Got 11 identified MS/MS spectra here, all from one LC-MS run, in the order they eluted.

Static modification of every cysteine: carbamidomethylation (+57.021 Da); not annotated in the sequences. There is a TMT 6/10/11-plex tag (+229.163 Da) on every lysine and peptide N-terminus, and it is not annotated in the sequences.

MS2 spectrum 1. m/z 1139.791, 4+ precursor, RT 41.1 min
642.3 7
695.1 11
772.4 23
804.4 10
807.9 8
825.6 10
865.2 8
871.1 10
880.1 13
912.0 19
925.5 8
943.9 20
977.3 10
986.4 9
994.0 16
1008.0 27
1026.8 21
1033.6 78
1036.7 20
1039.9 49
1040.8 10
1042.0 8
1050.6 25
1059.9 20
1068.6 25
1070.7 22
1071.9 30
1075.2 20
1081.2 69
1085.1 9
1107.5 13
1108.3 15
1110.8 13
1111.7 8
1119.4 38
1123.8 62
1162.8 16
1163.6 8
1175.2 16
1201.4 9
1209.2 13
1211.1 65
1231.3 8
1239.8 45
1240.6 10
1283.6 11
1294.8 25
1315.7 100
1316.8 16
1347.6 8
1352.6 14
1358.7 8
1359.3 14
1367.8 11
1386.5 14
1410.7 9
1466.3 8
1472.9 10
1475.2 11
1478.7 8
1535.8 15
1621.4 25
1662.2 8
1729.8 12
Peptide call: M[Oxidation]RPQPYGGTNPYSQQQGPPSGPQQGHGYPGQPYGSQTPQR - very likely
Ion assignments: 804.4 is b12++, 807.9 is y23+++, 912.0 is b14++, 1008.0 is b26+++, 1033.6 is y9+, 1039.9 is b16++, 1068.6 is b17++, 1070.7 is y20++ or y30+++, 1081.2 is b28+++, 1162.8 is y22++, 1209.2 is b20++, 1211.1 is y23++, 1239.8 is y24++, 1294.8 is y25-H2O++, 1315.7 is y12+, 1316.8 is y12+ M+1, 1347.6 is b10+, 1358.7 is y26-H2O++, 1367.8 is y26++, 1386.5 is b37+++, 1475.2 is y28++, 1478.7 is y13+, 1535.8 is y14+, 1621.4 is b28++, 1662.2 is y31++, 1729.8 is y16+

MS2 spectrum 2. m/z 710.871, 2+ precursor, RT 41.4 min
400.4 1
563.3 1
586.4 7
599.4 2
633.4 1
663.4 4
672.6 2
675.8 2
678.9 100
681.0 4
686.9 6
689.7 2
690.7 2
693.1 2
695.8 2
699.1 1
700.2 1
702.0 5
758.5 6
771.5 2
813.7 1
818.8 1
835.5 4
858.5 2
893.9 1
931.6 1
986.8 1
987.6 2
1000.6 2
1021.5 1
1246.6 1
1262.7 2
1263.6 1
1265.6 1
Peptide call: AVADGDLEM[Oxidation]VR - very likely
Ion assignments: 586.4 is b4+, 663.4 is y5+, 702.0 is p-H2O++, 758.5 is b6+, 835.5 is y7+, 1000.6 is b8+

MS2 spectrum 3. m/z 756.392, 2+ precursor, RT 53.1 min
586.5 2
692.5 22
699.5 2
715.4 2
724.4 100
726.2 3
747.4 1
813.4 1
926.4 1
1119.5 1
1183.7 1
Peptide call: VASVLGTM[Oxidation]EM[Oxidation]GR - very likely
Ion assignments: 586.5 is b4+, 699.5 is b5+, 813.4 is y7+, 926.4 is y8+

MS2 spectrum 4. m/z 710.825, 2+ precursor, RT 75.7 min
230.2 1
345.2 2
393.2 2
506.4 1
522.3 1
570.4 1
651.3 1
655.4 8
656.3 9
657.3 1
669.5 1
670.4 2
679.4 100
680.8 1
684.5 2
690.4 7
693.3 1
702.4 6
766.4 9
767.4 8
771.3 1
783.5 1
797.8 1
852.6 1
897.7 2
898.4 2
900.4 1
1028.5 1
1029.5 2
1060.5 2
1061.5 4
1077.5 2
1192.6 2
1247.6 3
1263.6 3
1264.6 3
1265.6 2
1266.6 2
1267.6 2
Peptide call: YEEDMYWR - very likely
Ion assignments: 655.4 is y4+, 766.4 is b4+, 1060.5 is b6+

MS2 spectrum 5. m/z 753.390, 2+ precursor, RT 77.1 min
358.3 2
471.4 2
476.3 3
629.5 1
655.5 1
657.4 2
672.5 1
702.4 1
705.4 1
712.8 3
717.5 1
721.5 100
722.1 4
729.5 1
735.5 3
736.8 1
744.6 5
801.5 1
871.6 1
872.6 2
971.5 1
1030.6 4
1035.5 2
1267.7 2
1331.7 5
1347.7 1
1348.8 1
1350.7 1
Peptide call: QLWM[Oxidation]GLQNDR - very likely
Ion assignments: 358.3 is b1+, 471.4 is b2+, 629.5 is a3+, 657.4 is b3+, 744.6 is p-H2O++, 1331.7 is b9+

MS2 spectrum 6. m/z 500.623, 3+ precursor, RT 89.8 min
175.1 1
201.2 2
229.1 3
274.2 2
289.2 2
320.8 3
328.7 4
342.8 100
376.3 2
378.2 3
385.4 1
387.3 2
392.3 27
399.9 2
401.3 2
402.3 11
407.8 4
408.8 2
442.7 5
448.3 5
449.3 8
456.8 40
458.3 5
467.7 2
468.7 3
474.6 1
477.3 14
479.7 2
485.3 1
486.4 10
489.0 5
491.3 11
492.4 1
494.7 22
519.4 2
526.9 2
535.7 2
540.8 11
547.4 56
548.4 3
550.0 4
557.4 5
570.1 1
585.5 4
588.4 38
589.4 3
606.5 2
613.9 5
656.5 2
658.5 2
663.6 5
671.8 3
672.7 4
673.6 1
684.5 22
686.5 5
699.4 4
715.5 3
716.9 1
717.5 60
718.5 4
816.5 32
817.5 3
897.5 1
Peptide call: FAVHVESVLNR - near certain
Ion assignments: 289.2 is y2+, 342.8 is b4++, 392.3 is b5++, 402.3 is y3+, 448.3 is b2+, 456.8 is b6++, 477.3 is y8++, 491.3 is b7-H2O++, 494.7 is p-H2O+++, 540.8 is b8-H2O++, 547.4 is b3+, 548.4 is b3+ M+1, 550.0 is b8++, 588.4 is y5+, 589.4 is y5+ M+1, 606.5 is b9++, 663.6 is b10++, 684.5 is b4+, 699.4 is y6-H2O+, 717.5 is y6+, 718.5 is y6+ M+1, 816.5 is y7+, 817.5 is y7+ M+1

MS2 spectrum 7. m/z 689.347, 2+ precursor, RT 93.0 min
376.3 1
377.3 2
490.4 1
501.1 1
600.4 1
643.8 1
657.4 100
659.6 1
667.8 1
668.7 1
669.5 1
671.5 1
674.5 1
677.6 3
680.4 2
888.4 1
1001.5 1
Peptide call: FIFCSATM[Oxidation]R - very likely
Ion assignments: no ion series assigned

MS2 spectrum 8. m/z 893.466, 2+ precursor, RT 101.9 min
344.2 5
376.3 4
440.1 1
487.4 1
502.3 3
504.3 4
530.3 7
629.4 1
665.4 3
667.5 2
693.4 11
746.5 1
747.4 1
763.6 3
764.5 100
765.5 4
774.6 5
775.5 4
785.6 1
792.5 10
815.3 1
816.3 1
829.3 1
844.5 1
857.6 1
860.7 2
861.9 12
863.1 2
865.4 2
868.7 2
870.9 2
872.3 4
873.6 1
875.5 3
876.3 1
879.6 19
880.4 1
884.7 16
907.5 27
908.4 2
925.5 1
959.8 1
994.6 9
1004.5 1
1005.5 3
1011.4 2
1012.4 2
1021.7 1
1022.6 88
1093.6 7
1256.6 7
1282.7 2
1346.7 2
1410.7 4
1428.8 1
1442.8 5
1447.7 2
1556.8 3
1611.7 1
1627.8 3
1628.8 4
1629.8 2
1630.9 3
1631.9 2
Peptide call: NWYVDDPYQK - near certain
Ion assignments: 344.2 is b1+, 376.3 is y1+, 502.3 is a2+, 504.3 is y2+, 530.3 is b2+, 665.4 is a3+, 693.4 is b3+, 764.5 is y4+, 765.5 is y4+ M+1, 774.6 is b4-H2O+, 792.5 is b4+, 879.6 is y5+, 880.4 is y5+ M+1, 884.7 is p-H2O++, 907.5 is b5+, 908.4 is b5+ M+1, 994.6 is y6+, 1005.5 is b6-NH3+, 1022.6 is b6+, 1093.6 is y7+, 1256.6 is y8+, 1282.7 is b8+, 1410.7 is b9+, 1442.8 is y9+

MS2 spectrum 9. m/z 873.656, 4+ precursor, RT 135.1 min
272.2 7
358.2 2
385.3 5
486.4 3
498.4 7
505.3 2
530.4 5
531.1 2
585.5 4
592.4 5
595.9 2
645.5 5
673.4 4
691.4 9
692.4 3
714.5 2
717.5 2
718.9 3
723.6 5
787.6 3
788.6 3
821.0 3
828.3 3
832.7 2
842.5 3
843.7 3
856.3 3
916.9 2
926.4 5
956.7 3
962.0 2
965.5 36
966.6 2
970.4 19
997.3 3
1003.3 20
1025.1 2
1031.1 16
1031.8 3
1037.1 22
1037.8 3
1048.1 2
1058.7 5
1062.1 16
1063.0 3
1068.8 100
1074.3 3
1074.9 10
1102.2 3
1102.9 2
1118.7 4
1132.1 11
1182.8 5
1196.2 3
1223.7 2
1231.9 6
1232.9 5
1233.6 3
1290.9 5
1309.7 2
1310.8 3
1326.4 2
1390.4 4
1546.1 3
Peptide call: ACVSQLNGMVFCPHCGEDASEAQEVTIPR - very likely
Ion assignments: 272.2 is y2+, 385.3 is y3+, 486.4 is y4+, 585.5 is y5+, 714.5 is y6+, 842.5 is y7+, 1102.2 is y19++

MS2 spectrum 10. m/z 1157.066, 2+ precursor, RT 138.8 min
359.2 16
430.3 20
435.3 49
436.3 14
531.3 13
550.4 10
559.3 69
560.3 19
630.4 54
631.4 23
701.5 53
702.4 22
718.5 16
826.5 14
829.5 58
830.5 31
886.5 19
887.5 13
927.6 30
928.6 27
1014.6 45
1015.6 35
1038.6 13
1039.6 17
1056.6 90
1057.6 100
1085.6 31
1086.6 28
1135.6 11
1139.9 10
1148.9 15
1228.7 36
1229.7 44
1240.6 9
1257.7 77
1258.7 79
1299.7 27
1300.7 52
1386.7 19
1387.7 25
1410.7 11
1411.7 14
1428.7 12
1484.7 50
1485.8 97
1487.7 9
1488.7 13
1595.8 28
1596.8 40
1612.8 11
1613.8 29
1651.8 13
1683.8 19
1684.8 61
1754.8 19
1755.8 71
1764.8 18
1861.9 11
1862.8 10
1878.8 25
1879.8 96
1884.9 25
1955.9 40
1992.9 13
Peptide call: EAEAAQGQAGDETYLDIFR - near certain
Ion assignments: 359.2 is b1+, 430.3 is b2+, 435.3 is y3+, 436.3 is y3+ M+1, 531.3 is a3+, 550.4 is y4+, 559.3 is b3+, 560.3 is b3+ M+1, 630.4 is b4+, 631.4 is b4+ M+1, 701.5 is b5+, 702.4 is b5+ M+1, 826.5 is y6+, 829.5 is b6+, 830.5 is b6+ M+1, 886.5 is b7+, 887.5 is b7+ M+1, 927.6 is y7+, 1014.6 is b8+, 1015.6 is b8+ M+1, 1038.6 is y8-H2O+, 1039.6 is y8-NH3+, 1056.6 is y8+, 1085.6 is b9+, 1228.7 is y10+, 1240.6 is b11-NH3+, 1257.7 is b11+, 1299.7 is y11+, 1386.7 is b12+, 1410.7 is y12-NH3+, 1484.7 is y13+, 1487.7 is b13+, 1595.8 is y14-NH3+, 1612.8 is y14+, 1683.8 is y15+, 1754.8 is y16+, 1861.9 is b16-NH3+, 1862.8 is b16-NH3+ M+1, 1878.8 is b16+

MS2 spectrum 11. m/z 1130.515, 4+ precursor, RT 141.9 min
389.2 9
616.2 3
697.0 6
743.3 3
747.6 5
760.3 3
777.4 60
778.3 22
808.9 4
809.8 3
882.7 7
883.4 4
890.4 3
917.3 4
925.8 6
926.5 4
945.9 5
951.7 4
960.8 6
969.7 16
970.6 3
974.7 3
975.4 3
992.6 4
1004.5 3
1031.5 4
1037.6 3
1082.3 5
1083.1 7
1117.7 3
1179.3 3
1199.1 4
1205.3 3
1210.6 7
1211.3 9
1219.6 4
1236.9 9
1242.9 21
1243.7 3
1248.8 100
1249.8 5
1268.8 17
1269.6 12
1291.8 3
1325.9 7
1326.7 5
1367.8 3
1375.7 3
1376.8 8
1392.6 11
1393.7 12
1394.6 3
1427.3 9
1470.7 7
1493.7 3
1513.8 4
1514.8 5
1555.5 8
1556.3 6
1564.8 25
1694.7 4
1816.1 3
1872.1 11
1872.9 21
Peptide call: ELQDHSNQSSFNFSSPESWVNTTSSTPYQNIPCNGSSR - very likely
Ion assignments: 389.2 is y4-NH3+ or y7++, 697.0 is y12++, 747.6 is y13++, 760.3 is y7-NH3+, 777.4 is y7+, 778.3 is y7+ M+1, 808.9 is b12++, 882.7 is b13++, 890.4 is y8+, 969.7 is b15++, 992.6 is y18++, 1004.5 is y9+, 1242.9 is y22++, 1268.8 is b20++ or b9+, 1291.8 is y23++, 1375.7 is y12-NH3+, 1392.6 is y12+, 1393.7 is y12+ M+1, 1493.7 is y13+, 1513.8 is b25++, 1872.1 is b31++

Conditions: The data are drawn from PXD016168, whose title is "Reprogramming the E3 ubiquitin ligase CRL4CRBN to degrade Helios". Species of origin: Homo sapiens. Conditions of this sample: run type: fraction series; strain: Jurkat; material: cells; health: T-cell acute lymphoblastic leukemia cell line; time: 4 hours; tmt channels: vehicle (DMSO) x3, ALV1 1 µM, ALV2 1 µM; fraction: 8. The digest was prepared with trypsin. For these measurements the instrument was Orbitrap Fusion Lumos and fragmentation was done by CID. Expect fragment mass errors of up to 0.5 m/z.